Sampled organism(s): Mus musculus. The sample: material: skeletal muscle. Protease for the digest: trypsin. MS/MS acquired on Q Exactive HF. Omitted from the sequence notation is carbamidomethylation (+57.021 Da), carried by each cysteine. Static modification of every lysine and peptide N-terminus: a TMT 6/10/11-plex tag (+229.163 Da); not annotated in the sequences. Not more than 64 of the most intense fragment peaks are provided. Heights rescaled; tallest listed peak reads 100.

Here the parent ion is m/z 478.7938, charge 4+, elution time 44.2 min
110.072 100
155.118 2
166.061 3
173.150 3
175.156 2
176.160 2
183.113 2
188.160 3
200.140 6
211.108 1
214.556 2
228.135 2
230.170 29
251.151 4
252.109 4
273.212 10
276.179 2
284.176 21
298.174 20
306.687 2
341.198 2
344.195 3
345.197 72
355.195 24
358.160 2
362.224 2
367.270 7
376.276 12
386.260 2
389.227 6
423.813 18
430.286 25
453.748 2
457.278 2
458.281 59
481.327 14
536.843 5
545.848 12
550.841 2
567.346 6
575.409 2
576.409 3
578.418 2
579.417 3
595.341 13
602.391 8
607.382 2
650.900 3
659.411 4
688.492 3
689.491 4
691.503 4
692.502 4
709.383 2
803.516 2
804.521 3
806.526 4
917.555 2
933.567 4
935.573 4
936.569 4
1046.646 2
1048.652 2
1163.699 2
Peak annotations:
376.276: y1
367.270: y2^2
423.813: y3^2
481.327: y4^2
545.848: y5^2
602.391: y6^2
659.411: y7^2
345.197: b1
458.281: b2
595.341: b3
298.174: b3^2
709.383: b4
355.195: b4^2
536.843: y5-18^2
650.900: y7-17^2
430.286: a2
567.346: a3
200.140: int(NL-28)
228.135: int(NL)
251.151: int(IH)
252.109: int(HN)
358.160: int(LED)
110.072: Imm-H
230.170: whole tag
Shortlist:
#1 DIHNLEDIKK	99%
Mods: only the fixed ones; Chemical formula: C77[13C]12H149N18[15N]3O24; Mass error: +3.3 ppm; From protein: Laminin subunit gamma-1 (Lamc1, P02468); Residues: 1583-1592; Organism: Mus musculus; Observed mass: 1911.146 Da